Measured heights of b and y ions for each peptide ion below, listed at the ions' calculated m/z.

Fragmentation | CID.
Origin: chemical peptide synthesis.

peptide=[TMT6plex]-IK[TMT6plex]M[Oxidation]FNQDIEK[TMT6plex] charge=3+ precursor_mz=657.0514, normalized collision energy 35
Masse 376.276 Int. 20 y1 | Masse 505.318 Int. 40 y2 | Masse 618.402 Int. 100 y3 | Masse 676.376 Int. 100 b7(2+) |
Masse 700.512 Int. 20 b2 | Masse 733.429 Int. 60 y4 | Masse 797.439 Int. 20 b9(2+)

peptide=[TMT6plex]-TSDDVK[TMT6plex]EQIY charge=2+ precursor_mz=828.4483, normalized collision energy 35
Masse 331.218 Int. 4 b1 | Masse 418.250 Int. 3 b2 | Masse 504.800 Int. 1 y6(2+) | Masse 533.277 Int. 42 b3 |
Masse 552.819 Int. 16 b6(2+) | Masse 617.340 Int. 41 b7(2+) | Masse 648.304 Int. 70 b4 | Masse 663.343 Int. 1 y9(2+) |
Masse 681.369 Int. 93 b8(2+) | Masse 737.911 Int. 100 b9(2+) | Masse 747.372 Int. 30 b5 | Masse 909.524 Int. 12 y5 |
Masse 1008.593 Int. 50 y6 | Masse 1104.630 Int. 3 b6 | Masse 1123.620 Int. 40 y7 | Masse 1233.673 Int. 2 b7 |
Masse 1238.647 Int. 4 y8 | Masse 1325.679 Int. 8 y9 | Masse 1361.731 Int. 1 b8

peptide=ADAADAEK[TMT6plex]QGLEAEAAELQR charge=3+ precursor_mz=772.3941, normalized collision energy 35
Masse 258.108 Int. 4 b3 | Masse 303.178 Int. 6 y2 | Masse 308.674 Int. 1 y5(2+) | Masse 329.146 Int. 6 b4 |
Masse 344.193 Int. 2 y6(2+) | Masse 408.714 Int. 2 y7(2+) | Masse 416.262 Int. 17 y3 | Masse 444.173 Int. 7 b5 |
Masse 501.259 Int. 14 b8(2+) | Masse 508.754 Int. 3 y9(2+) | Masse 515.210 Int. 7 b6 | Masse 545.304 Int. 36 y4 |
Masse 565.296 Int. 16 y10(2+) | Masse 593.799 Int. 28 b10(2+) | Masse 616.341 Int. 57 y5 | Masse 644.252 Int. 9 b7 |
Masse 650.341 Int. 56 b11(2+) | Masse 657.836 Int. 16 y12(2+) | Masse 687.378 Int. 56 y6 | Masse 714.862 Int. 69 b12(2+) |
Masse 750.381 Int. 100 b13(2+) | Masse 814.902 Int. 29 b14(2+) | Masse 816.421 Int. 53 y7 | Masse 836.465 Int. 34 y13(2+) |
Masse 850.420 Int. 46 b15(2+) | Masse 885.939 Int. 20 b16(2+) | Masse 887.458 Int. 66 y8 | Masse 900.986 Int. 23 y14(2+) |
Masse 936.505 Int. 19 y15(2+) | Masse 950.460 Int. 30 b17(2+) | Masse 994.018 Int. 20 y16(2+) | Masse 1001.510 Int. 16 b8 |
Masse 1007.002 Int. 11 b18(2+) | Masse 1016.501 Int. 71 y9 | Masse 1029.537 Int. 4 y17(2+) | Masse 1065.055 Int. 4 y18(2+) |
Masse 1071.032 Int. 20 b19(2+) | Masse 1122.569 Int. 1 y19(2+) | Masse 1129.569 Int. 17 b9 | Masse 1186.590 Int. 28 b10 |
Masse 1299.674 Int. 4 b11 | Masse 1314.665 Int. 10 y12 | Masse 1428.717 Int. 2 b12

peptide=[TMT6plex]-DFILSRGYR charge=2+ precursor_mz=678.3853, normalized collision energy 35
Masse 345.197 Int. 22 b1 | Masse 376.214 Int. 1 y6(2+) | Masse 395.204 Int. 6 y3 | Masse 481.287 Int. 2 b6(2+) |
Masse 492.266 Int. 4 b2 | Masse 506.290 Int. 100 y8(2+) | Masse 551.305 Int. 1 y4 | Masse 591.329 Int. 13 b8(2+) |
Masse 605.350 Int. 5 b3 | Masse 638.337 Int. 4 y5 | Masse 718.434 Int. 4 b4 | Masse 751.421 Int. 3 y6 |
Masse 805.466 Int. 2 b5 | Masse 864.505 Int. 2 y7 | Masse 961.567 Int. 4 b6 | Masse 1011.573 Int. 22 y8 |
Masse 1181.652 Int. 8 b8